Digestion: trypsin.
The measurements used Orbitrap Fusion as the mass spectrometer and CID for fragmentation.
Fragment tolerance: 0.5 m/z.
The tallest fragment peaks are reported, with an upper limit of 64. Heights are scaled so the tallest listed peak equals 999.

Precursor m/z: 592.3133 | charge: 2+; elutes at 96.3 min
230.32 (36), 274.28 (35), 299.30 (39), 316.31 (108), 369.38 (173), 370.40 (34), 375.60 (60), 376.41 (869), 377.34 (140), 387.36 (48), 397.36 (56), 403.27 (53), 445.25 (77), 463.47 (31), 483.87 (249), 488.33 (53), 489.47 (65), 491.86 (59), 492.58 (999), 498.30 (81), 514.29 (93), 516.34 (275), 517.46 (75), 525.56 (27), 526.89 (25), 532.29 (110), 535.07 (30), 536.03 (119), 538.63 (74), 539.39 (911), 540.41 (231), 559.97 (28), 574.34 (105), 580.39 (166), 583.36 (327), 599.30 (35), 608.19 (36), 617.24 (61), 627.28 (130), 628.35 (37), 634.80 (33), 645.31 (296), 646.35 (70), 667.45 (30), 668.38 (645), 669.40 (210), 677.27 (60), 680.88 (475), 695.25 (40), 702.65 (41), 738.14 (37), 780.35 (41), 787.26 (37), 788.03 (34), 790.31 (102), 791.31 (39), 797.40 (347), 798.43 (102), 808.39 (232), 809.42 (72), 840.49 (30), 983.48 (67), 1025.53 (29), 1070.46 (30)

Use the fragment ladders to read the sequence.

The precursor sits at m/z 592.3133 with charge 2+, so the neutral mass is 1182.612 Da.

y ions: C-terminus first, starting mass water plus a proton (19.018):
y1 376.41: +357.39 = K(+229.16)
y2 539.39: +162.98 = Y
y3 668.38: +128.99 = E
y4 797.40: +129.02 = E
y5 983.48: +186.08 = W
From the end of the y ladder to the whole peptide (MH+): 200.14 = a gap that could be A + E, or L/I + S, or T + V

b-ion ladder, read starting at the N-terminus, from a single proton (1.007):
b? 387.36: +386.35 = an unread stretch
b? 516.34: +128.98 = E
b? 645.31: +128.97 = E
b? 808.39: +163.08 = Y
Last b ion to MH+ minus water: 357.22 = K(+229.16)

Putting the steps together: {200.14}WEEYK[TMT6plex]. This is not a full sequence.

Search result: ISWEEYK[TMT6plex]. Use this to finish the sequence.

200.14 Da is IS, whose residues add up to 200.116.
Peptide mass: 1182.612 Da (calculated).

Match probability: 0.99
Peak annotations: 376.41 y1 | 377.34 y1 isotope | 387.36 b3 | 488.33 a4 | 492.58 y5++ | 498.30 b4-H2O | 516.34 b4 | 517.46 b4 isotope | 536.03 y6++ | 539.39 y2 | 540.41 y2 isotope | 583.36 precursor-H2O++ | 627.28 b5-H2O | 628.35 b5-H2O isotope | 645.31 b5 | 646.35 b5 isotope | 668.38 y3 | 669.40 y3 isotope | 790.31 b6-H2O | 791.31 b6-H2O isotope | 797.40 y4 | 798.43 y4 isotope | 808.39 b6 | 809.42 b6 isotope | 983.48 y5